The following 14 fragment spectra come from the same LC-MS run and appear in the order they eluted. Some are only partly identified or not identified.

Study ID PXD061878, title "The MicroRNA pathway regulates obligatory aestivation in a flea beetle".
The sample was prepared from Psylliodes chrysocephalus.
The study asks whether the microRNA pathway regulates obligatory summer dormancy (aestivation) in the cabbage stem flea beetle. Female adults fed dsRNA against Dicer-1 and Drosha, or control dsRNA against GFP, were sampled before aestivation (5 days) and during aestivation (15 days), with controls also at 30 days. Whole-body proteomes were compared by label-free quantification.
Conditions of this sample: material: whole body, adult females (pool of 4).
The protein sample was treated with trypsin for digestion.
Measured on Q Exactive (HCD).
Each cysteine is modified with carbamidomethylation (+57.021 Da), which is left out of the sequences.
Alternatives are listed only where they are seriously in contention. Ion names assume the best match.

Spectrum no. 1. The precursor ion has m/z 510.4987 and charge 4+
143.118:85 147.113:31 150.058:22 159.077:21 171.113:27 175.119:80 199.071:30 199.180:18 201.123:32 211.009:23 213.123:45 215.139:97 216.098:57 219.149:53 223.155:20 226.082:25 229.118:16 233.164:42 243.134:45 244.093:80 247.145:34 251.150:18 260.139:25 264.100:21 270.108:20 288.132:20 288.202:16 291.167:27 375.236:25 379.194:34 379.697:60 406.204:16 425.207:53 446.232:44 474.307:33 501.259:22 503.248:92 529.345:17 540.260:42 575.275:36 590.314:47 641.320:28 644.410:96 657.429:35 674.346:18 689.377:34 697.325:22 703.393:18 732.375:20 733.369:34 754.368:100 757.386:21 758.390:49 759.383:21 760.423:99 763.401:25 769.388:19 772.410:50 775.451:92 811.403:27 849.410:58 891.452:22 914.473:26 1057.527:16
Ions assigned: 175.119 -> y1+, 446.232 -> y4+, 575.275 -> y5+, 674.346 -> y6+, 811.403 -> y7+, 406.204 -> y7++, 641.320 -> y11++, 754.368 -> y13++, 503.248 -> y13+++, 243.134 -> b2+, 697.325 -> y12-NH3++, 215.139 -> a2+
Top candidate: LEASEPESHFVHVEVGDR selected as M+2
Confidence: confident, 99%

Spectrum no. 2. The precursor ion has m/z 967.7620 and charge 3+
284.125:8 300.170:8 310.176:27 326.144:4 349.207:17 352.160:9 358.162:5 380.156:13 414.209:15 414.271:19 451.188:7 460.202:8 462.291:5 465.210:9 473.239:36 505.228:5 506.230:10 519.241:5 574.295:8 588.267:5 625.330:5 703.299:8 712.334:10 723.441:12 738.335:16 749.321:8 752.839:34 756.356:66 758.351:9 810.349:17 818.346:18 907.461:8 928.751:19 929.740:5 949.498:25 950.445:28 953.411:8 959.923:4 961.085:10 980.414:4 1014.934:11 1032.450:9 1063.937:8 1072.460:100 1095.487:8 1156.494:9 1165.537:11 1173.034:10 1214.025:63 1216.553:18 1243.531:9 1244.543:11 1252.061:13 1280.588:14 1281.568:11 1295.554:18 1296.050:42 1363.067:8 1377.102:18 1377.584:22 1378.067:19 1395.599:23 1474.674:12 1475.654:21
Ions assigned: 310.176 -> y2+, 473.239 -> y3+, 588.267 -> y4+, 756.356 -> y6+, 752.839 -> y12++, 810.349 -> y13++, 1243.531 -> y21++, 928.751 -> y24+++, 414.209 -> b4+, 907.461 -> b9+, 1165.537 -> b11+, 1280.588 -> b12+, 1395.599 -> b13+, 1072.460 -> b19++, 1156.494 -> b21++, 1214.025 -> b22++, 1295.554 -> b23++, 1377.584 -> b13-H2O+, 1063.937 -> b19-NH3++, 961.085 -> precursor-H2O+++, 284.125 -> internal GPE, 1296.050 -> b23++ iso1
Top candidate: DAARPLGPEEEDDGQYREDPADYYK selected as M+2
Confidence: confident, 99%

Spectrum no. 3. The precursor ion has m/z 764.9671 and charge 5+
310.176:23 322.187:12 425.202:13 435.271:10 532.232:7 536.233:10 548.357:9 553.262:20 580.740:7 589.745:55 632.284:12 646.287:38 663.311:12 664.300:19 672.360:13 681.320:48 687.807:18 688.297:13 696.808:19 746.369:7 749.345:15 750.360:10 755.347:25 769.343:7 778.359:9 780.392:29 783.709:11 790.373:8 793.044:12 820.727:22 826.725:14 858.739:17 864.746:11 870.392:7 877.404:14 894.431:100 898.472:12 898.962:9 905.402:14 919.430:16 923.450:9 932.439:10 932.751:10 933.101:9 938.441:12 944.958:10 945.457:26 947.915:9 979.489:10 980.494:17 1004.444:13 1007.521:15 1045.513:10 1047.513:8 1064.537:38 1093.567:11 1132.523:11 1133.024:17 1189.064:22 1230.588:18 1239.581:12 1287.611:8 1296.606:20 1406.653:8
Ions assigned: 310.176 -> y2+, 425.202 -> y3+, 553.262 -> y4+, 681.320 -> y5+, 780.392 -> y6+, 894.431 -> y7+, 1007.521 -> y8+, 1064.537 -> y9+, 532.232 -> b11++, 589.745 -> b12++, 646.287 -> b13++, 696.808 -> b14++, 1132.523 -> b22++, 755.347 -> b22+++, 1189.064 -> b23++, 793.044 -> b23+++, 1239.581 -> b24++, 826.725 -> b24+++, 1296.606 -> b25++, 864.746 -> b25+++, 1406.653 -> b27++, 536.233 -> y4-NH3+, 663.311 -> y5-H2O+, 664.300 -> y5-NH3+, 877.404 -> y7-NH3+, 1047.513 -> y9-NH3+, 580.740 -> b12-H2O++, 687.807 -> b14-H2O++, 688.297 -> b14-NH3++, 769.343 -> b15-H2O++, 1230.588 -> b24-H2O++, 1287.611 -> b25-H2O++, 1133.024 -> b22++ iso1
Top candidate: THSDAGHGSVNDITYSNIHLSGITNYGINVQQDYK selected as M+2
Confidence: probable, 90%

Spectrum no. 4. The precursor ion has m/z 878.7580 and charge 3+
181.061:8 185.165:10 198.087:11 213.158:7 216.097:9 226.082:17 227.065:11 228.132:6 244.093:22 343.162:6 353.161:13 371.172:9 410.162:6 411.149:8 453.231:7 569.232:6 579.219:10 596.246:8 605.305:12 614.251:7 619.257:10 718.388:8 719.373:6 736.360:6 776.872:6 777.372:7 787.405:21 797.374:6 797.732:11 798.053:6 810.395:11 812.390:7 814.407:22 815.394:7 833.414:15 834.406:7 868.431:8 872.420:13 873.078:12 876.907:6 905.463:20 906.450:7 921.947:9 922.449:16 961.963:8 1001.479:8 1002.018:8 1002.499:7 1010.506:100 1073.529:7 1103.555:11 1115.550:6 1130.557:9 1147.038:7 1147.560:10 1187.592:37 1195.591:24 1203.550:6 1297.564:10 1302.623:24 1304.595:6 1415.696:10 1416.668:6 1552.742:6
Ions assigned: 905.463 -> y7+, 453.231 -> y7++, 1073.529 -> y9+, 1130.557 -> y10+, 1187.592 -> y11+, 1302.623 -> y12+, 1415.696 -> y13+, 1552.742 -> y14+, 776.872 -> y14++, 812.390 -> y15++, 876.907 -> y16++, 961.963 -> y18++, 1010.506 -> y19++, 1103.555 -> y20++, 1147.038 -> y21++, 1195.591 -> y22++, 244.093 -> b2+, 614.251 -> b5+, 1001.479 -> y19-H2O++, 226.082 -> b2-H2O+, 227.065 -> b2-NH3+, 410.162 -> b4-H2O+, 411.149 -> b4-NH3+, 596.246 -> b5-H2O+, 216.097 -> a2+, 872.420 -> precursor-H2O+++, 777.372 -> y14++ iso1
Top candidate: QDPSWPAVEAHLN[+0.9840]GGPAPTFTFHR selected as M+1
Confidence: probable, 90%

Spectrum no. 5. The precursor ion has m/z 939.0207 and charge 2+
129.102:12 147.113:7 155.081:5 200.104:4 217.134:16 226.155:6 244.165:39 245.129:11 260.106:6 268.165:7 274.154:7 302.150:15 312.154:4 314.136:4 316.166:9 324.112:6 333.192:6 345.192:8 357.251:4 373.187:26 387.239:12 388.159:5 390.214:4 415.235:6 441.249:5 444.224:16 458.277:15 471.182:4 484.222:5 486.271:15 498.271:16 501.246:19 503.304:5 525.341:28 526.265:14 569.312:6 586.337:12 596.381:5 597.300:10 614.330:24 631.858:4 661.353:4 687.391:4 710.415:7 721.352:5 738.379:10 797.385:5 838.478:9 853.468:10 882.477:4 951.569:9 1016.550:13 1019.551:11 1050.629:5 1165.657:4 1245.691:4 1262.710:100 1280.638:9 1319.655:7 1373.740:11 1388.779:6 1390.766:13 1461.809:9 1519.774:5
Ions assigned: 147.113 -> y1+, 244.165 -> y2+, 357.251 -> y3+, 525.341 -> y5+, 596.381 -> y6+, 710.415 -> y7+, 838.478 -> y8+, 951.569 -> y9+, 1050.629 -> y10+, 1165.657 -> y11+, 1262.710 -> y12+, 631.858 -> y12++, 1390.766 -> y13+, 1461.809 -> y14+, 853.468 -> y16++, 268.165 -> b3+, 415.235 -> b4+, 486.271 -> b5+, 614.330 -> b6+, 129.102 -> y1-H2O+, 226.155 -> y2-H2O+, 1245.691 -> y12-NH3+, 1373.740 -> y13-NH3+, 597.300 -> b6-NH3+, 387.239 -> a4+, 458.277 -> a5+, 586.337 -> a6+, 155.081 -> internal GP, 200.104 -> internal AQ, 217.134 -> internal PF-CO, 245.129 -> internal PF, 302.150 -> internal GPF, 312.154 -> internal PDV, 316.166 -> internal PFA, 373.187 -> internal GPFA, 444.224 -> internal PFAQ
Top candidate: IGPFAQPDVIQNAPALPK selected as M+1
Confidence: confident, 99%

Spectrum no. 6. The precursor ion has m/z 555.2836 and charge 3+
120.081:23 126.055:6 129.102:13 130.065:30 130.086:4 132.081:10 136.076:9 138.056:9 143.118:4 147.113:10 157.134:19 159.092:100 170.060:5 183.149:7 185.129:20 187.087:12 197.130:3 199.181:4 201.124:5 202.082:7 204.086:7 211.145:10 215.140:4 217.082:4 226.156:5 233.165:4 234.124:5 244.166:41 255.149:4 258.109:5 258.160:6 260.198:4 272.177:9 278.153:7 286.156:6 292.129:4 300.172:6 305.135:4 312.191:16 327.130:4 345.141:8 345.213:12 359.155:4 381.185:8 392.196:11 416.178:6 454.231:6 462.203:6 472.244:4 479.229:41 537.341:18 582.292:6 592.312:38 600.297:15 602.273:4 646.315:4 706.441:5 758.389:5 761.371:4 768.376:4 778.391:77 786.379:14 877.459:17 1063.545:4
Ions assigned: 147.113 -> y1+, 278.153 -> y2+, 392.196 -> y3+, 479.229 -> y4+, 592.312 -> y5+, 778.391 -> y6+, 877.459 -> y7+, 1063.545 -> y8+, 185.129 -> b2+, 472.244 -> b5+, 600.297 -> b6+, 786.379 -> b7+, 129.102 -> y1-H2O+, 130.086 -> y1-NH3+, 462.203 -> y4-NH3+, 761.371 -> y6-NH3+, 381.185 -> y6-NH3++, 454.231 -> b5-H2O+, 582.292 -> b6-H2O+, 157.134 -> a2+, 201.124 -> internal LS, 202.082 -> internal SN, 217.082 -> internal SE, 258.109 -> internal EQ, 258.160 -> internal WV-CO, 272.177 -> internal WL-CO, 286.156 -> internal WV, 300.172 -> internal WL, 327.130 -> internal SEQ-H2O, 345.141 -> internal SEQ, 359.155 -> internal AASE, 416.178 -> internal ASEQ, 159.092 -> Imm-W
Top candidate: LAASEQWVWLSNMK selected as M+1
Confidence: confident, 99%

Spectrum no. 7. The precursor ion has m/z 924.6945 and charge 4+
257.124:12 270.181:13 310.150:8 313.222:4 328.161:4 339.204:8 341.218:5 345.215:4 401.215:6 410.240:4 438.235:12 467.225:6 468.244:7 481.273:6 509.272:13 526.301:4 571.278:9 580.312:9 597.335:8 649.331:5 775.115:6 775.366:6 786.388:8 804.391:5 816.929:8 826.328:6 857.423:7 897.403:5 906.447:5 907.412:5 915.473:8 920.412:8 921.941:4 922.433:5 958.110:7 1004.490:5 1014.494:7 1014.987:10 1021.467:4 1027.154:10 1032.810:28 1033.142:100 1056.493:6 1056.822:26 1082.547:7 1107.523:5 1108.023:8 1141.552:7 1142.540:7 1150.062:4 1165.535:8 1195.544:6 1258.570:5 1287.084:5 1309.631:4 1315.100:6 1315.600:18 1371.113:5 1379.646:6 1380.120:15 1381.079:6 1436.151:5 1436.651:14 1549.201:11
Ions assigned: 401.215 -> y3+, 649.331 -> y5+, 786.388 -> y6+, 857.423 -> y7+, 1004.490 -> y8+, 1141.552 -> y9+, 571.278 -> y9++, 921.941 -> y15++, 1014.494 -> y17++, 1107.523 -> y19++, 1315.100 -> y23++, 1436.151 -> y25++, 1032.810 -> y27+++, 1056.493 -> y28+++, 270.181 -> b3+, 341.218 -> b4+, 526.301 -> b6+, 597.335 -> b7+, 1371.113 -> y24-NH3++, 438.235 -> b5-NH3+, 509.272 -> b6-NH3+, 580.312 -> b7-NH3+, 313.222 -> a4+, 257.124 -> internal ANA, 310.150 -> internal AHT, 328.161 -> internal ANAA, 339.204 -> internal PQI, 410.240 -> internal APQI, 468.244 -> internal PQIE, 1014.987 -> y17++ iso1, 1033.142 -> y27+++ iso1, 1056.822 -> y28+++ iso1, 1108.023 -> y19++ iso1, 1315.600 -> y23++ iso1, 1436.651 -> y25++ iso1
Top candidate: IGVANAAPQIEGGWDADGKGETIWDHFAHTFPER selected as M+3
Confidence: likely, 80%
Next best: IGVANAAPQ[+0.9840]IEGGWDADGKGETIWDHFAHTFPER selected as M+2 (unlikely, 5%)

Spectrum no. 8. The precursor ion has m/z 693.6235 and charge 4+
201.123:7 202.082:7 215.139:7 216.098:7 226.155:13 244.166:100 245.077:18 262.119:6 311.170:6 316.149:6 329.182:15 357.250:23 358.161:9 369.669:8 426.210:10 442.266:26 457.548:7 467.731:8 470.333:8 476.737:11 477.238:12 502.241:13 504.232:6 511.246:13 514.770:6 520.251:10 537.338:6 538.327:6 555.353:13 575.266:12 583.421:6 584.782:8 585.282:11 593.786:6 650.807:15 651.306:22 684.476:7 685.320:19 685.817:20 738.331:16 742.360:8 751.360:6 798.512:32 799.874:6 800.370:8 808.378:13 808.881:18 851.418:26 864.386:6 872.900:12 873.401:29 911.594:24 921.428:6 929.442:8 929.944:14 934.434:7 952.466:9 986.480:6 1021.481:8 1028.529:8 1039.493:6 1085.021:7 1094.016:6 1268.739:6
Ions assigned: 244.166 -> y2+, 357.250 -> y3+, 470.333 -> y4+, 583.421 -> y5+, 798.512 -> y7+, 911.594 -> y8+, 1268.739 -> y11+, 504.232 -> b5+, 575.266 -> b6+, 738.331 -> b7+, 369.669 -> b7++, 851.418 -> b8+, 426.210 -> b8++, 952.466 -> b9+, 476.737 -> b9++, 1039.493 -> b10+, 520.251 -> b10++, 593.786 -> b11++, 650.807 -> b12++, 808.378 -> b15++, 872.900 -> b16++, 929.442 -> b17++, 226.155 -> y2-H2O+, 467.731 -> b9-H2O++, 1021.481 -> b10-H2O+, 511.246 -> b10-H2O++, 584.782 -> b11-H2O++, 685.320 -> b13-H2O++, 685.817 -> b13-NH3++, 742.360 -> b14-NH3++, 799.874 -> b15-NH3++, 864.386 -> b16-NH3++, 1085.021 -> b20-NH3++, 201.123 -> internal SL, 202.082 -> internal NS, 215.139 -> internal IT, 216.098 -> internal NT, 245.077 -> internal DE, 262.119 -> internal FN, 311.170 -> internal INT-H2O, 316.149 -> internal SLD, 329.182 -> internal INT, 358.161 -> internal LDE, 442.266 -> internal LINT, 477.238 -> b9++ iso1, 585.282 -> b11-H2O++ iso1, 651.306 -> b12++ iso1, 800.370 -> b15-NH3++ iso1, 808.881 -> b15++ iso1, 873.401 -> b16++ iso1, 929.944 -> b17++ iso1
Top candidate: GTHAHAYITSFNSLDELINTLLIPK selected as M+3
Confidence: confident, 98%

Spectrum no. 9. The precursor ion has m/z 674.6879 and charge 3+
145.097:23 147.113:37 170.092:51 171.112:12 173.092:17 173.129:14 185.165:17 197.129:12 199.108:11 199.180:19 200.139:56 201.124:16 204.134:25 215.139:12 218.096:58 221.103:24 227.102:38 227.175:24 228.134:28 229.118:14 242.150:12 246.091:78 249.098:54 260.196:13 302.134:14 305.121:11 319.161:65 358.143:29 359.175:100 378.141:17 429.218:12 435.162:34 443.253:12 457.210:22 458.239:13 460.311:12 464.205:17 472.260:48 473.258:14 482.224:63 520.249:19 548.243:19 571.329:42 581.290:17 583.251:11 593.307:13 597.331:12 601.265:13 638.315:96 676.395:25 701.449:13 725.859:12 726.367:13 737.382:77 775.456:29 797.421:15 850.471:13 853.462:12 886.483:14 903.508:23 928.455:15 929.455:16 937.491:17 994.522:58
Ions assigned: 147.113 -> y1+, 260.196 -> y2+, 460.311 -> y4+, 676.395 -> y6+, 775.456 -> y7+, 903.508 -> y8+, 228.134 -> b2+, 886.483 -> y8-NH3+, 443.253 -> y8-H2O++, 200.139 -> a2+
Top candidate: NISDITTEMIQVESTVLK selected as M+1
Confidence: probable, 90%

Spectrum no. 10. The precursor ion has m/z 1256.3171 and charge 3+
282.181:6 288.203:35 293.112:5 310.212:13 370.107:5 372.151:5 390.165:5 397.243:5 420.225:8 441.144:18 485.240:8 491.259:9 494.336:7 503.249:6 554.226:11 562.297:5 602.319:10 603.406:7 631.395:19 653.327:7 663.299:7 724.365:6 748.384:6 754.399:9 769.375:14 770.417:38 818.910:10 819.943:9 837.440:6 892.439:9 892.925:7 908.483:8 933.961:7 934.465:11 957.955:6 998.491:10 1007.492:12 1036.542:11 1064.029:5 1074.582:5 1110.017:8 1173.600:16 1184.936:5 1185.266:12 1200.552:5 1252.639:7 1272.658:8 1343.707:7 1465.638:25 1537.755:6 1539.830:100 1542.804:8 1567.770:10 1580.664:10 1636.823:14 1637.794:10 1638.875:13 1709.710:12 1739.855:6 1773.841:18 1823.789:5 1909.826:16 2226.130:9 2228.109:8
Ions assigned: 288.203 -> y2+, 653.327 -> y5+, 724.365 -> y6+, 837.440 -> y7+, 908.483 -> y8+, 1036.542 -> y9+, 1173.600 -> y10+, 1272.658 -> y11+, 1343.707 -> y12+, 1539.830 -> y14+, 770.417 -> y14++, 1638.875 -> y15+, 819.943 -> y15++, 1567.770 -> y28++, 1184.936 -> y32+++, 310.212 -> b3+, 494.336 -> b5+, 631.395 -> b6+, 1074.582 -> b10+, 1537.755 -> b14+, 769.375 -> b14++, 1636.823 -> b15+, 818.910 -> b15++, 892.439 -> b16++, 1007.492 -> b18++, 1064.029 -> b19++, 2226.130 -> b20+, 933.961 -> b17-H2O++, 934.465 -> b17-NH3++, 998.491 -> b18-H2O++, 282.181 -> internal PLA, 1185.266 -> y32+++ iso1
Top candidate: VLPLAHPMSQNFSDVFTELVPVAVHQALASYDIR selected as M+2
Confidence: confident, 99%

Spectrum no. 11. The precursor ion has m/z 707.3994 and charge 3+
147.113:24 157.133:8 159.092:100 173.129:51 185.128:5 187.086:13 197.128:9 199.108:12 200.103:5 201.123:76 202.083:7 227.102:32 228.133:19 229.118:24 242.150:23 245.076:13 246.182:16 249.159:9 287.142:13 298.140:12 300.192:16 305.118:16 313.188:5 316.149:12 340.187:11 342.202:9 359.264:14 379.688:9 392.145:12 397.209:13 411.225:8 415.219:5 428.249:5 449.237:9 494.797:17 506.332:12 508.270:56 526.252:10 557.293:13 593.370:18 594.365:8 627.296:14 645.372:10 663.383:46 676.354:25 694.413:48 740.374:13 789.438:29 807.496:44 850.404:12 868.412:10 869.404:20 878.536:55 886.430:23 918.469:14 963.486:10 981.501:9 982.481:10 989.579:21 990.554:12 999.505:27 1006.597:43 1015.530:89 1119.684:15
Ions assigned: 147.113 -> y1+, 246.182 -> y2+, 359.264 -> y3+, 506.332 -> y4+, 593.370 -> y5+, 694.413 -> y6+, 807.496 -> y7+, 878.536 -> y8+, 1006.597 -> y9+, 1119.684 -> y10+, 201.123 -> b2+, 300.192 -> b3+, 428.249 -> b4+, 557.293 -> b5+, 886.430 -> b8+, 999.505 -> b9+, 989.579 -> y9-NH3+, 494.797 -> y9-H2O++, 411.225 -> b4-NH3+, 868.412 -> b8-H2O+, 869.404 -> b8-NH3+, 981.501 -> b9-H2O+, 982.481 -> b9-NH3+, 173.129 -> a2+, 157.133 -> internal AL-CO, 185.128 -> internal AL, 200.103 -> internal QA, 202.083 -> internal NS, 228.133 -> internal VQ, 242.150 -> internal QL, 313.188 -> internal LQA, 449.237 -> internal LTSF
Top candidate: SLVQENSQLLQALTSFIVK selected as M+2
Confidence: confident, 99%

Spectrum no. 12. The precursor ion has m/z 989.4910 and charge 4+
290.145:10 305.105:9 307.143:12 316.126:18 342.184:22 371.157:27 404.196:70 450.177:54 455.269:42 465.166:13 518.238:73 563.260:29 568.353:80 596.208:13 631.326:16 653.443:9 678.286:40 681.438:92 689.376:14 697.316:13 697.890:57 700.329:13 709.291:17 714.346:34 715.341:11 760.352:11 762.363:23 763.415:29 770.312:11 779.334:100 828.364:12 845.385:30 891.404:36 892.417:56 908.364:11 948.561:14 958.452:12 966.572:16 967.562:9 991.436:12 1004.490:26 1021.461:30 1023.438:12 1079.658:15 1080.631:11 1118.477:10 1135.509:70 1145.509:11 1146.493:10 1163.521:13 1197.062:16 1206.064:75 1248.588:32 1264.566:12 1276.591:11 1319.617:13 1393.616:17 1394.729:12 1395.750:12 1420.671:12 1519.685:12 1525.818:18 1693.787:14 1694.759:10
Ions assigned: 290.145 -> y2+, 450.177 -> y3+, 563.260 -> y4+, 678.286 -> y5+, 779.334 -> y6+, 892.417 -> y7+, 1021.461 -> y8+, 1135.509 -> y9+, 1248.588 -> y10+, 1319.617 -> y11+, 1420.671 -> y12+, 1693.787 -> y15+, 1206.064 -> y22++, 1393.616 -> y25++, 342.184 -> b3+, 455.269 -> b4+, 568.353 -> b5+, 681.438 -> b6+, 966.572 -> b9+, 1079.658 -> b10+, 1118.477 -> y9-NH3+, 1197.062 -> y22-H2O++, 948.561 -> b9-H2O+, 653.443 -> a6+, 316.126 -> internal SNN, 371.157 -> internal PGTD
Top candidate: IPMILIPSTISNNM[+15.9949]PGTDFSLGTDTALNEITDICDR selected as M+3
Confidence: possible, 60%
Next best: IPMILIPSTISNNMP[+15.9949]GTDFSLGTDTALNEITDICDR selected as M+3 (unlikely, 25%); anything else (unlikely, 15%)

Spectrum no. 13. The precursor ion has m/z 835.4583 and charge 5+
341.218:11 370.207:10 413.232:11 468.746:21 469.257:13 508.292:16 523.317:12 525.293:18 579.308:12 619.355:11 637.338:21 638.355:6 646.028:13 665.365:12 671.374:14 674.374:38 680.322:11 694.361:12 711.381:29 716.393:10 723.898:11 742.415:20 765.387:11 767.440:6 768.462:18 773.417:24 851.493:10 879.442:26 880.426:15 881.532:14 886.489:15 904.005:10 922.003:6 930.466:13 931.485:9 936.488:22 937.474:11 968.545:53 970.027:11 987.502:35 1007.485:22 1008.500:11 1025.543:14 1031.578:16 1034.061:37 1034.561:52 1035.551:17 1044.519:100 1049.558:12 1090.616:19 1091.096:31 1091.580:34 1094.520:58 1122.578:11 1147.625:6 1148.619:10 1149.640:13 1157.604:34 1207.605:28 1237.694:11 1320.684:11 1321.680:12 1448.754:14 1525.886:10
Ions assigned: 508.292 -> y4+, 637.338 -> y5+, 765.387 -> y6+, 879.442 -> y7+, 1007.485 -> y8+, 1094.520 -> y9+, 1207.605 -> y10+, 1320.684 -> y11+, 1448.754 -> y12+, 922.003 -> y16++, 341.218 -> b3+, 711.381 -> b6+, 936.488 -> b8+, 1049.558 -> b9+, 970.027 -> y17-H2O++, 694.361 -> b6-NH3+, 1031.578 -> b9-H2O+, 370.207 -> internal IQQ, 1321.680 -> y11+ iso1
Top candidate: QVIQQNPQLLNAVLQQIGQTNPALLQLISQNQESFVR selected as M+2
Confidence: possible, 45%
Next best: QVIQQNPQLLNAVLQQIGQTN[+0.9840]PALLQLISQNQESFVR selected as M+1 (unlikely, 35%); QVIQQNPQLLNAVLQQIGQ[+0.9840]TNPALLQLISQNQESFVR selected as M+1 (unlikely, 10%); anything else (unlikely, 10%)

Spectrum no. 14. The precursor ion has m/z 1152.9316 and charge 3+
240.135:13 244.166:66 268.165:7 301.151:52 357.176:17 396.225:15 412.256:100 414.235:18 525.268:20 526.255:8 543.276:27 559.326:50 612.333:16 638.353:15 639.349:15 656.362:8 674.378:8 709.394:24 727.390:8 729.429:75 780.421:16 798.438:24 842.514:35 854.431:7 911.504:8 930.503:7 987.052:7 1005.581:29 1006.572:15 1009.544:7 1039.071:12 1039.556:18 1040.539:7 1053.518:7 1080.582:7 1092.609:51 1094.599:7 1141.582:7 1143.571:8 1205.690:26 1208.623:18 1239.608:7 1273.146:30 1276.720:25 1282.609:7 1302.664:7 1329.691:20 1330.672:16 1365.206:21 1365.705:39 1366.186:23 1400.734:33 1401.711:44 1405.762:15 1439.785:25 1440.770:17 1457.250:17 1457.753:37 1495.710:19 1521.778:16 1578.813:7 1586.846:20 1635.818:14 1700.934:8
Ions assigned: 244.166 -> y2+, 412.256 -> y4+, 559.326 -> y5+, 729.429 -> y7+, 842.514 -> y8+, 1005.581 -> y9+, 1092.609 -> y10+, 1205.690 -> y11+, 1276.720 -> y12+, 1439.785 -> y13+, 1586.846 -> y14+, 1208.623 -> y22++, 1273.146 -> y23++, 1329.691 -> y24++, 1365.206 -> y25++, 1400.734 -> y26++, 1457.250 -> y27++, 1521.778 -> y28++, 301.151 -> b3+, 414.235 -> b4+, 543.276 -> b5+, 656.362 -> b6+, 727.390 -> b7+, 798.438 -> b8+, 396.225 -> b4-H2O+, 525.268 -> b5-H2O+, 526.255 -> b5-NH3+, 638.353 -> b6-H2O+, 709.394 -> b7-H2O+, 780.421 -> b8-H2O+, 1495.710 -> b15-H2O+, 357.176 -> internal NLE, 1365.705 -> y25++ iso1, 1457.753 -> y27++ iso1
Top candidate: SVNLELAAIESAAEDDKIFYALSYLGLFPAPK selected as M+1
Confidence: probable, 90%